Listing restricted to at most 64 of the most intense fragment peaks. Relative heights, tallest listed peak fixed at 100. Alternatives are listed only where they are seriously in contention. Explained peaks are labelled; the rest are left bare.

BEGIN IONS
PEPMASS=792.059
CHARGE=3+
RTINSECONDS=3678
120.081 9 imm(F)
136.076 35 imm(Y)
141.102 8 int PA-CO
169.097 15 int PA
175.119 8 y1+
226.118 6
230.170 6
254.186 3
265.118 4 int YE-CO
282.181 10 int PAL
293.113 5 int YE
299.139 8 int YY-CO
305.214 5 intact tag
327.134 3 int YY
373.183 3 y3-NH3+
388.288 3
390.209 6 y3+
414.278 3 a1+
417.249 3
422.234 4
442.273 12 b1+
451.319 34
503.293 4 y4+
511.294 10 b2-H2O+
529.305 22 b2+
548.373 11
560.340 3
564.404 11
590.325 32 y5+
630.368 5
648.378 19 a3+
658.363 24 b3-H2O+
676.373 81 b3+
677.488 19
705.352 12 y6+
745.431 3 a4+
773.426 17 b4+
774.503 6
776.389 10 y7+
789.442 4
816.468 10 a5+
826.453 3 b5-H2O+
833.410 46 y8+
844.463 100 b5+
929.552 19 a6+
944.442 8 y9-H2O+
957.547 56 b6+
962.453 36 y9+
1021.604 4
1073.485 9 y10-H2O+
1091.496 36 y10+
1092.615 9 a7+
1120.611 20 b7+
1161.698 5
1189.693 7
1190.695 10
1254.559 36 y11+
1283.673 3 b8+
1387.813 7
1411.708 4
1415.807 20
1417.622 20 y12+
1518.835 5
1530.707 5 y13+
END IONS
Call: [TMTpro]-HSFPALYYEEGADSLSQR (secure, 99%)
PTMs: a TMTpro tag on the N-terminus; Elemental formula: C100[13C]7H157N25[15N]2O34; Matched intensity: 81%; Bond coverage: 16 of 17; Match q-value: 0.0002; Protein match: RCG59981 (Elfn2, A6HSL8); Protein's organism: Rattus norvegicus

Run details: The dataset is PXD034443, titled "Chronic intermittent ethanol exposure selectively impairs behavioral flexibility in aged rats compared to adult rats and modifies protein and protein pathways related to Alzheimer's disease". Species sampled: Rattus norvegicus. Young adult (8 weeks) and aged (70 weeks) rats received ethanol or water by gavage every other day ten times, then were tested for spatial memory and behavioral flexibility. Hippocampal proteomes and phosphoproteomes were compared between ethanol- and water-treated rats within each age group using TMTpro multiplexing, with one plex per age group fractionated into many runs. Conditions of this sample: material: hippocampus; time: young adult (8 weeks old at start); tmt mix: ethanol gavage and water gavage rats; fraction: 22. The protease here was trypsin. Spectra were acquired on Q Exactive HF.